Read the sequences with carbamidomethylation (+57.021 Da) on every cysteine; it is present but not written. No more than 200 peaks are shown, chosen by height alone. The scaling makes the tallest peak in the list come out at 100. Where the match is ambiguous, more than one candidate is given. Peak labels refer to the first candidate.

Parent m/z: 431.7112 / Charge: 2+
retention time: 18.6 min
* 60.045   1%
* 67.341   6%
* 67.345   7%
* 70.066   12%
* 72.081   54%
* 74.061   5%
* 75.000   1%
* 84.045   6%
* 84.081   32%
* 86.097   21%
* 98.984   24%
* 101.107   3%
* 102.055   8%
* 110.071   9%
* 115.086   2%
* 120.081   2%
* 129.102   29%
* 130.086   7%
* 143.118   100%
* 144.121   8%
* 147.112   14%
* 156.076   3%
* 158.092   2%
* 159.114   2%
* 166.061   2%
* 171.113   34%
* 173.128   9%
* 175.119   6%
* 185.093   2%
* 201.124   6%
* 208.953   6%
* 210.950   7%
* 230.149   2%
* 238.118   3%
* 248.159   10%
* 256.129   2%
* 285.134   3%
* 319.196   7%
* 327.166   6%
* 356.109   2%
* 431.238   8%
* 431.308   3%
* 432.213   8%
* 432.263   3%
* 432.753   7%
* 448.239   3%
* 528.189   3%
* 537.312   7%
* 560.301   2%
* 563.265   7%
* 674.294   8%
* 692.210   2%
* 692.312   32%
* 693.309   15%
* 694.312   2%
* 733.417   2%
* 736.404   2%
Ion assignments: {"147.112": "y1", "248.159": "y2", "319.196": "y3", "448.239": "y4", "563.265": "y5", "692.312": "y6", "171.113": "b2", "129.102": "y1-H2O", "130.086": "y1-NH3", "230.149": "y2-H2O", "674.294": "y6-H2O", "143.118": "a2", "72.081": "immonium V", "74.061": "immonium T", "84.045": "immonium E-H2O", "84.081": "immonium K-NH3", "101.107": "immonium K", "102.055": "immonium E", "144.121": "a2 M+1", "693.309": "y6 M+1", "694.312": "y6 M+2"}
Interpretation: AVEDEATK, probability 99%
Mods: none
Formula: C35H59N9O16
Error: -0.2 ppm
Share of listed intensity explained: 67%
Protein match: Talin-1 (TLN1, Q9Y490)
Residues whose order the peaks leave open: A1-V2

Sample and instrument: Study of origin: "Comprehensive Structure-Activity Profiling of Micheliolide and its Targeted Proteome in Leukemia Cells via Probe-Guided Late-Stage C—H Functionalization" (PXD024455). Organism: Homo sapiens. Digestion protease: trypsin. The mass spectrometer used was Q Exactive Plus, with HCD as the fragmentation method.